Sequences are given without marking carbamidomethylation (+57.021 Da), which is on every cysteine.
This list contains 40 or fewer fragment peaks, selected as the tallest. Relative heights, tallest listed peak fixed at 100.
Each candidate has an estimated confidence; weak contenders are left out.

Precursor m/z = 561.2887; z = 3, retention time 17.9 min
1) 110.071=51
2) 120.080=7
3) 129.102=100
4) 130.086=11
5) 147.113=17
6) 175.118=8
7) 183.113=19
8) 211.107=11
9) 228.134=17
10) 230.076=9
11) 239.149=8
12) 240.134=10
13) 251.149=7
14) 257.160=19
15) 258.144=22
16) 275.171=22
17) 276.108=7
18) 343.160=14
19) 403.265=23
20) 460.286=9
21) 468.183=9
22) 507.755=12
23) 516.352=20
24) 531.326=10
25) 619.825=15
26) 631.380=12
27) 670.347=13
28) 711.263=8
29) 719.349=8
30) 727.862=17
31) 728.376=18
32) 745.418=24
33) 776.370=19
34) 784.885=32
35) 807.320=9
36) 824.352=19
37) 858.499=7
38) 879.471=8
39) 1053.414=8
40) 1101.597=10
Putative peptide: LNDTHNELNDIKQK
ID confidence: almost certain
Close rivals: -
Formula: C70H116N22O26
Mass error: +0.7 ppm
Backbone bonds with an ion: 12 of 13
Protein's organism: Homo sapiens
Measured neutral mass: 1680.844 Da
Order not fixed by the main ion series: N6-E7
Peaks accounted for: 147.113 y1; 275.171 y2; 403.265 y3; 516.352 y4; 631.380 y5; 745.418 y6; 858.499 y7; 1101.597 y9; 619.825 y10^2; 670.347 y11^2; 727.862 y12^2; 784.885 y13^2; 228.134 b2; 343.160 b3; 824.352 b7; 129.102 y1-H2O; 130.086 y1-NH3; 257.160 y2-H2O; 258.144 y2-NH3; 719.349 y12-NH3^2; 776.370 y13-NH3^2; 211.107 b2-NH3; 807.320 b7-NH3; 230.076 int ND; 468.183 int NDTH; 110.071 imm H

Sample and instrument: The sample analysed here came from Homo sapiens. Experimental condition: material: ejaculated spermatozoa. Protease used: trypsin. The fragmentation method was HCD.